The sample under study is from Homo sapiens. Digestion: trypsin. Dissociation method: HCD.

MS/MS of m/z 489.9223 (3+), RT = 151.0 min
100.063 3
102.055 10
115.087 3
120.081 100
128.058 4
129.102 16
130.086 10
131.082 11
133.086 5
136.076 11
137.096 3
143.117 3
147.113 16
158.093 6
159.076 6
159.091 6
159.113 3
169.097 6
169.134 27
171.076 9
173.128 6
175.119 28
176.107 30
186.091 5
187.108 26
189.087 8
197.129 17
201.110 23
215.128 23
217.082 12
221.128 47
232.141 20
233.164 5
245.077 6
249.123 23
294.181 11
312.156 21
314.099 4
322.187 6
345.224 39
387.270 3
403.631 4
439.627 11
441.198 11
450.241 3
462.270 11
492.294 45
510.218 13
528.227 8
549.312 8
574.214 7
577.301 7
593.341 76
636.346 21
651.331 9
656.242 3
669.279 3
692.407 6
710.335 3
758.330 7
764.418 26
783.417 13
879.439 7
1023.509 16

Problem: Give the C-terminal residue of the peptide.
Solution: Residue: arginine (R).

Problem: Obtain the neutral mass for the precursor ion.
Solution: From (m/z − 1.00728) × 3 we get 1466.745 Da.

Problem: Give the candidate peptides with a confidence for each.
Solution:
  FTPVDESVTFIGR (very strong)

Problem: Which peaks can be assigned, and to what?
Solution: y1 175.119, y2 232.141, y3 345.224, y4 492.294, y5 593.341, y6 692.407, y9 1023.509, b2 249.123, y1-NH3 158.093, b7-H2O 758.330, a2 221.128, int(SV-CO) 159.113, int(SV-H2O) 169.097, int(PV-CO) 169.134, int(SV) 187.108, int(ES-CO) 189.087, int(PV) 197.129, int(ES) 217.082, int(PVD) 312.156, int(PVDE) 441.198, int(PVDES) 528.227, imm E 102.055, imm F 120.081
Probable co-eluting peptide: EDTNNLFSVQFR, 3+, precursor 490.57. Ions: b2 245.077, y2 322.187, y4 549.312, b5 574.214, y5 636.346, y6 783.417